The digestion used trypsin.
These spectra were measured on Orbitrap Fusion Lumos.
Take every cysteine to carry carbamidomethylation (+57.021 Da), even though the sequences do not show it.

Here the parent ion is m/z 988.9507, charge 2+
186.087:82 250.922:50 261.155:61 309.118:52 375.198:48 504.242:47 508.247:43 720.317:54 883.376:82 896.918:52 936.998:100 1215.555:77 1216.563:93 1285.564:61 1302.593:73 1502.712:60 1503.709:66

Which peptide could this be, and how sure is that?
NAGTMSLSGFKYTDENNK (99%)

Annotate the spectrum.
186.09: b2, 261.16: y2, 375.20: y3, 504.24: y4, 720.32: y6, 883.38: y7, 1215.56: y10, 1216.56: y10 M+1, 1285.56: y11-NH3, 1302.59: y11, 1502.71: y13, 1503.71: y13 M+1

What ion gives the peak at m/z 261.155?
m/z 261.155 is labelled y2, which refers to the last 2 residues (NK), charge 1+.

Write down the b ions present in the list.
b2.